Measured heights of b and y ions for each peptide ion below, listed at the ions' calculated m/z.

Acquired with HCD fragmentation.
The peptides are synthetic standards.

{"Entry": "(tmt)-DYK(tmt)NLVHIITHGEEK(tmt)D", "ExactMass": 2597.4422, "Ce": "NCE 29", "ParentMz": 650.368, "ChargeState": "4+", "ions": [[345.197, 10, "b1"], [443.596, 60, "b7 3+"], [472.238, 69, "y6 2+"], [481.290, 44, "b8 3+"], [490.284, 4, "b4 2+"], [491.303, 19, "y2"], [518.985, 25, "b9 3+"], [522.762, 46, "y7 2+"], [546.826, 19, "b5 2+"], [552.668, 23, "b10 3+"], [579.304, 20, "y8 2+"], [596.361, 60, "b6 2+"], [598.354, 30, "b11 3+"], [617.361, 72, "b12 3+"], [620.345, 22, "y3"], [635.846, 13, "y9 2+"], [660.375, 23, "b13 3+"], [664.890, 100, "b7 2+"], [703.390, 19, "b14 3+"], [704.375, 11, "y10 2+"], [721.432, 40, "b8 2+"], [749.388, 14, "y4"], [752.091, 9, "y15 3+"], [777.974, 39, "b9 2+"], [806.409, 86, "y5"], [828.498, 17, "b10 2+"], [943.468, 22, "y6"], [1044.516, 21, "y7"], [1157.600, 5, "y8"]]}

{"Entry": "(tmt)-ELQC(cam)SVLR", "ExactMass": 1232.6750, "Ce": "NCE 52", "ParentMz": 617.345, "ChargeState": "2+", "ions": [[175.119, 100, "y1"], [288.203, 11, "y2"], [359.213, 94, "b1"], [387.271, 4, "y3"], [472.297, 54, "b2"], [474.303, 6, "y4"], [600.355, 32, "b3"], [634.334, 2, "y5"], [760.386, 8, "b4"], [762.393, 2, "y6"], [847.418, 3, "b5"], [875.477, 2, "y7"]]}

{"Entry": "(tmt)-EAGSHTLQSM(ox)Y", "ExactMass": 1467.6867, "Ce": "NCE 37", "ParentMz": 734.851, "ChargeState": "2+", "ions": [[182.081, 4, "y1"], [329.117, 10, "y2"], [356.185, 58, "b5 2+"], [359.213, 14, "b1"], [406.709, 100, "b6 2+"], [416.149, 6, "y3"], [430.250, 10, "b2"], [463.251, 24, "b7 2+"], [487.271, 20, "b3"], [527.280, 25, "b8 2+"], [544.207, 1, "y4"], [570.796, 9, "b9 2+"], [574.303, 80, "b4"], [644.314, 1, "b10 2+"], [711.362, 51, "b5"], [812.410, 32, "b6"], [925.494, 14, "b7"], [1053.553, 9, "b8"]]}

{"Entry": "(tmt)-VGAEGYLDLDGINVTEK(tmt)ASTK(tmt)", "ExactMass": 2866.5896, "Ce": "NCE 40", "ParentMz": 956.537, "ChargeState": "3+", "ions": [[329.239, 48, "b1"], [376.276, 45, "y1"], [386.260, 33, "b2"], [457.297, 38, "b3"], [477.323, 22, "y2"], [496.829, 17, "y5 2+"], [561.350, 10, "y6 2+"], [564.355, 37, "y3"], [586.340, 55, "b4"], [611.874, 15, "y7 2+"], [635.393, 45, "y4"], [643.361, 60, "b5"], [661.408, 12, "y8 2+"], [718.430, 14, "y9 2+"], [774.972, 5, "y10 2+"], [803.482, 31, "y11 2+"], [806.425, 73, "b6"], [860.996, 4, "y12 2+"], [917.538, 8, "y13 2+"], [919.509, 29, "b7"], [975.051, 2, "y14 2+"], [992.650, 20, "y5"], [1031.593, 4, "y15 2+"], [1034.536, 100, "b8"], [1117.109, 5, "b17 2+"], [1121.693, 14, "y6"], [1147.620, 11, "b9"], [1222.741, 30, "y7"], [1262.647, 45, "b10"], [1319.668, 30, "b11"], [1321.809, 6, "y8"], [1432.752, 6, "b12"], [1435.852, 13, "y9"], [1546.795, 7, "b13"], [1605.958, 4, "y11"], [1720.984, 3, "y12"]]}

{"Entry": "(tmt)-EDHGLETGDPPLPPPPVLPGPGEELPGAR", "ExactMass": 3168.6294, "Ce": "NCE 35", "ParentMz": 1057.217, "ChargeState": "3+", "ions": [[175.119, 4, "y1"], [306.153, 1, "b3 2+"], [334.664, 8, "b4 2+"], [359.213, 3, "b1"], [400.230, 10, "y4"], [455.727, 10, "b6 2+"], [463.241, 3, "y9 2+"], [474.240, 24, "b2"], [506.251, 2, "b7 2+"], [513.314, 11, "y5"], [534.762, 2, "b8 2+"], [540.278, 8, "y11 2+"], [592.275, 41, "b9 2+"], [596.820, 4, "y12 2+"], [611.299, 14, "b3"], [640.801, 15, "b10 2+"], [642.357, 6, "y6"], [668.320, 12, "b4"], [689.328, 3, "b11 2+"], [694.880, 2, "y14 2+"], [743.407, 38, "y15 2+"], [745.870, 2, "b12 2+"], [771.400, 1, "y7"], [781.404, 13, "b5"], [791.933, 19, "y16 2+"], [828.421, 2, "y8"], [840.459, 20, "y17 2+"], [910.447, 13, "b6"], [925.474, 6, "y9"], [982.495, 7, "y10"], [989.510, 1, "b17 2+"], [994.054, 2, "y20 2+"], [1011.494, 3, "b7"], [1068.516, 6, "b8"], [1079.548, 69, "y11"], [1183.543, 100, "b9"], [1192.632, 11, "y12"], [1280.596, 5, "b10"], [1291.700, 4, "y13"], [1377.648, 2, "b11"], [1388.753, 21, "y14"], [1462.748, 6, "b27 2+"], [1485.806, 33, "y15"], [1490.732, 7, "b12"], [1582.859, 22, "y16"], [1679.911, 20, "y17"]]}

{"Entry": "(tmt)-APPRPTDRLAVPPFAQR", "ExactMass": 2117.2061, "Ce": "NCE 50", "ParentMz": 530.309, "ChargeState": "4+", "ions": [[175.119, 46, "y1"], [301.207, 100, "b1"], [303.178, 4, "y2"], [309.672, 7, "y5 2+"], [326.211, 12, "b4 2+"], [358.198, 3, "y6 2+"], [374.215, 31, "y3"], [398.260, 11, "b2"], [411.914, 6, "b9 3+"], [425.261, 3, "b6 2+"], [435.593, 15, "b10 3+"], [468.616, 5, "b11 3+"], [482.774, 30, "b7 2+"], [500.966, 4, "b12 3+"], [521.283, 17, "y4"], [560.825, 5, "b8 2+"], [574.325, 3, "y15 3+"], [577.843, 3, "y10 2+"], [582.340, 2, "b14 3+"], [617.367, 3, "b9 2+"], [618.336, 34, "y5"], [652.885, 4, "b10 2+"], [715.389, 22, "y6"], [734.407, 2, "y13 2+"], [814.457, 3, "y7"], [885.494, 3, "y8"], [964.541, 2, "b7"], [998.578, 3, "y9"]]}

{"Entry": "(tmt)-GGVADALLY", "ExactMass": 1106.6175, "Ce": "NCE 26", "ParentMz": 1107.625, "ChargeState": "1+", "ions": [[287.192, 2, "b1"], [344.213, 2, "b2"], [443.282, 11, "b3"], [514.319, 11, "b4"], [629.346, 70, "b5"], [700.383, 40, "b6"], [813.467, 89, "b7"], [926.551, 100, "b8"]]}

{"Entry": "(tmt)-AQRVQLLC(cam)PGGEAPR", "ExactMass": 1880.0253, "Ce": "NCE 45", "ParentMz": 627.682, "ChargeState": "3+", "ions": [[175.119, 89, "y1"], [272.172, 46, "y2"], [293.187, 24, "b3 2+"], [301.207, 35, "b1"], [342.177, 4, "y7 2+"], [342.721, 7, "b4 2+"], [343.209, 65, "y3"], [406.751, 51, "b5 2+"], [429.266, 32, "b2"], [463.293, 36, "b6 2+"], [472.251, 5, "y4"], [519.835, 35, "b7 2+"], [529.273, 13, "y5"], [585.367, 9, "b3"], [599.850, 41, "b8 2+"], [676.887, 16, "b10 2+"], [683.347, 100, "y7"], [705.398, 20, "b11 2+"], [769.919, 15, "b12 2+"], [812.494, 15, "b5"], [843.378, 43, "y8"], [925.578, 16, "b6"], [956.462, 32, "y9"], [1038.662, 7, "b7"], [1069.546, 21, "y10"], [1197.604, 20, "y11"], [1296.673, 17, "y12"]]}

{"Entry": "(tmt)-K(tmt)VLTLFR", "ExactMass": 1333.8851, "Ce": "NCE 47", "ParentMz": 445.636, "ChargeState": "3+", "ions": [[175.119, 100, "y1"], [294.218, 41, "b1 2+"], [322.187, 17, "y2"], [343.752, 61, "b2 2+"], [400.294, 67, "b3 2+"], [435.271, 10, "y3"], [450.818, 31, "b4 2+"], [507.360, 2, "b5 2+"], [536.319, 13, "y4"], [587.428, 8, "b1"], [649.403, 11, "y5"], [686.497, 3, "b2"], [748.472, 10, "y6"], [799.581, 2, "b3"]]}